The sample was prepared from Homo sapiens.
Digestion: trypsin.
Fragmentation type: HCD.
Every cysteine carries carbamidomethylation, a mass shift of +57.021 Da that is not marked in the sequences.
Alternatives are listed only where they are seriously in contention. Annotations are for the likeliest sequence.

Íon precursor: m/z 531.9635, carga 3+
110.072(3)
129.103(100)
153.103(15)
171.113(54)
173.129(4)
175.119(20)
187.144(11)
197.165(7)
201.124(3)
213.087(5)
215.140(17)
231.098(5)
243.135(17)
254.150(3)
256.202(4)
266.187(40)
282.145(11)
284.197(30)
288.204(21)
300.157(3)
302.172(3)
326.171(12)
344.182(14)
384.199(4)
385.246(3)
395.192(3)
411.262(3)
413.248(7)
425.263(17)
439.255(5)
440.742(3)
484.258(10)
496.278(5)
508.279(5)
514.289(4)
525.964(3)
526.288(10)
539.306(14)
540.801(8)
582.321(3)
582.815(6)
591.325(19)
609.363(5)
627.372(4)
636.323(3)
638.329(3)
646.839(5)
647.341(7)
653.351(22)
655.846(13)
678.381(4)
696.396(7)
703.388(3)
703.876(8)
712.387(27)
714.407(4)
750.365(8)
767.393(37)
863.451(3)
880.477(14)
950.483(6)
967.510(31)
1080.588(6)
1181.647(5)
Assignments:
* 171.113 = b1
* 266.187 = b2-H2O
* 767.393 = y6
* 967.510 = y8
* 284.197 = b2
* 712.387 = y12 2+
* 653.351 = y5
* 288.204 = y2
* 175.119 = y1
* 591.325 = y10 2+
* 243.135 = internal LE
* 425.263 = y3
* 215.140 = internal TL
* 880.477 = y7
* 539.306 = y4
* 344.182 = internal LET
* 655.846 = y11 2+
* 326.171 = internal LET-H2O
* 187.144 = internal TL-CO
* 526.288 = parent-NH3 3+
* 484.258 = y8 2+
* 750.365 = y6-NH3
* 703.876 = y12-NH3 2+
* 540.801 = y9 2+
* 696.396 = b6-H2O
* 647.341 = y11-H2O 2+ isotope
* 582.815 = y10-NH3 2+
* 950.483 = y8-NH3
* 1080.588 = y9
* 496.278 = b4-H2O
* 609.363 = b5-H2O
* 213.087 = internal ET-H2O
* 1181.647 = y10
* 646.839 = y11-H2O 2+
* 231.098 = internal ET
* 384.199 = y6 2+
* 627.372 = b5
* 256.202 = a2
* 514.289 = b4
* 714.407 = b6
* 173.129 = internal LS-CO
* 201.124 = internal LS
* 863.451 = y7-NH3
* 582.321 = y10-H2O 2+
* 440.742 = y7 2+
* 636.323 = y5-NH3
* 302.172 = internal TLS
* 110.072 = imm. H
* 525.964 = parent-H2O 3+
* 385.246 = a3
* 703.388 = y12-H2O 2+
Putative peptide: (+42.01)-KLETLSLNNNHLR
ID confidence: 99%
Mods: acetylation on the N-terminus | Chemical formula: C68H116N22O22 | Calculated monoisotopic mass: 1592.8635 Da | Neutral mass: 1592.869 Da